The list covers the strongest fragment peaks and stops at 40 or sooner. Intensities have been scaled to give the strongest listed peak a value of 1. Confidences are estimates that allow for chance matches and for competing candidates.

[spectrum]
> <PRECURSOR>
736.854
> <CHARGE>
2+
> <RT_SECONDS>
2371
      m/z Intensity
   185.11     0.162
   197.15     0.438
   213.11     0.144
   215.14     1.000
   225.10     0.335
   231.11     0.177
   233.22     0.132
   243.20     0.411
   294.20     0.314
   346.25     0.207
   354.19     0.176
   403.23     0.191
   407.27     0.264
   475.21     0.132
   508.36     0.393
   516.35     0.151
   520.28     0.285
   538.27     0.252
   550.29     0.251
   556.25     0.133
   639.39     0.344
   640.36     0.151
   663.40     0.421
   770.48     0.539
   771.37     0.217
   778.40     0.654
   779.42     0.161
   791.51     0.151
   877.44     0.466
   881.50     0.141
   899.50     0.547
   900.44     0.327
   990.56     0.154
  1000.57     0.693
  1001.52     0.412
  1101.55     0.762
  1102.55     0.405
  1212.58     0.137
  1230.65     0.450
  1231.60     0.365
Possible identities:
- ELETTEMMTLFK, 99%
Chemical formula: C64H105N13O22S2; Explained intensity: 65%; Backbone bonds with an ion: 9 of 11; Residues whose order the peaks leave open: E1-L2, F11-K12
Assigned peaks: a2 at 215.14; b2-H2O at 225.10; b2 at 243.20; y2 at 294.20; b3-H2O at 354.19; y3 at 407.27; y4 at 508.36; b5-H2O at 556.25; y5 at 639.39; y5 M+1 at 640.36; y6 at 770.48; y6 M+1 at 771.37; y7-H2O at 881.50; y7 at 899.50; y7 M+1 at 900.44; y8 at 1000.57; y8 M+1 at 1001.52; y9 at 1101.55; y9 M+1 at 1102.55; y10-H2O at 1212.58; y10 at 1230.65; y10 M+1 at 1231.60

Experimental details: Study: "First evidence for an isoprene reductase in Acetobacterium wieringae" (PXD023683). Sample details: organism: enrichment culture (Acetobacterium wieringae and Comamonas sp.); material: cells; medium: H2/bicarbonate minimal medium; treatment: isoprene; time: 10 days. Protein digestion was performed with trypsin. Measured on Orbitrap Fusion Lumos (HCD). The fragment scans are low resolution (about ±0.5 m/z).